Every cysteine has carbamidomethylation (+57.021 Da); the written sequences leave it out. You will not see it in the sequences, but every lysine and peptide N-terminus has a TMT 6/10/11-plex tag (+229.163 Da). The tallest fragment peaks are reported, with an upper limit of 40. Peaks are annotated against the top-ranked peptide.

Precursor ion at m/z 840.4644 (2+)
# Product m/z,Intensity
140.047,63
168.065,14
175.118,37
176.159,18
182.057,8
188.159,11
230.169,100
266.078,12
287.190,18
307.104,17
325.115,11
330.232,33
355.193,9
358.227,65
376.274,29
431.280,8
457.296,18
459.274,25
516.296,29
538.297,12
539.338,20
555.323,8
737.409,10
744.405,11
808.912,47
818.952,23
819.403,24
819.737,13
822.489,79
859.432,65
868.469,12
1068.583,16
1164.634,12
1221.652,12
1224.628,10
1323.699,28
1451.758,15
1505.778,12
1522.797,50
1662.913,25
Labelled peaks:
| m/z | ion |
|---|---|
| 175.12 | y1 |
| 230.17 | tag ion |
| 287.19 | b1 |
| 330.23 | a2 |
| 358.23 | b2 |
| 431.28 | a3 |
| 459.27 | b3 |
| 516.30 | b4 |
| 538.30 | y5-NH3 |
| 555.32 | y5 |
| 868.47 | b8 |
| 1068.58 | b10 |
| 1164.63 | y12 |
| 1221.65 | y13 |
Putative peptide: GATGPPGTISGPP(ox)GIR
Reliability: 65%

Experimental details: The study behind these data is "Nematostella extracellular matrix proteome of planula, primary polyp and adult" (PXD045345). The sample is from Nematostella vectensis. Sample conditions: material: decellularized mesoglea (extracellular matrix). Digestion was done with trypsin. MS instrument: Q Exactive.